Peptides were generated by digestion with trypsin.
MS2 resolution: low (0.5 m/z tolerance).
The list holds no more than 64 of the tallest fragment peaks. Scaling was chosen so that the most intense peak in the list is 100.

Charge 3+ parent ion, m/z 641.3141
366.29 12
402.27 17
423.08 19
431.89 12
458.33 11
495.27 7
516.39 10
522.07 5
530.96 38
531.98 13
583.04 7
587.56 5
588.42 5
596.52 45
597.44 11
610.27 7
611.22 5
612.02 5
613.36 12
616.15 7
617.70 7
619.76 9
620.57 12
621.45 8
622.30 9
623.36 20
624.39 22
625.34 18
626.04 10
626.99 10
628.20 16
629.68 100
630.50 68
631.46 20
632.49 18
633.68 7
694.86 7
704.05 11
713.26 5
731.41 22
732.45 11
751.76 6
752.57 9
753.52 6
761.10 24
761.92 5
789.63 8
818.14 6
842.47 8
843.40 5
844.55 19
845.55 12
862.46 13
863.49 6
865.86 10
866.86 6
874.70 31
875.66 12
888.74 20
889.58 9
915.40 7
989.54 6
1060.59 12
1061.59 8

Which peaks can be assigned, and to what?
516.39 → y5
731.41 → y7
366.29 → y7^2
862.46 → y8
431.89 → y8^2
842.47 → b7
989.54 → b8
495.27 → b8^2
1060.59 → b9
530.96 → b9^2
596.52 → b10^2
704.05 → b12^2
789.63 → b14^2
818.14 → b15^2
874.70 → b16^2
613.36 → y6-NH3
694.86 → b12-H2O^2
402.27 → y4 or b3
761.10 → y14^2 or b13^2
732.45 → y7+i
843.40 → b7+i
863.49 → y8+i
1061.59 → b9+i

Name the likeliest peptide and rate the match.
KSWPDIDFAMTNNGGIR
P(correct): 0.99
Could also be: none

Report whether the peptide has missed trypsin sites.
Missed sites: 1, after K1.

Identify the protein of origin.
5'-nucleotidase (yhcR, A0A8B4RCY6, Streptococcus agalactiae), residues 403 to 419 (not unique: other genes encoding it, 2).

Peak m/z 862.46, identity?
The signal at m/z 862.46 corresponds to y8, namely the last 8 residues (MTNNGGIR), charge 1+.

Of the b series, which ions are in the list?
b7, b8, b9, b10, b12, b14, b15 and b16.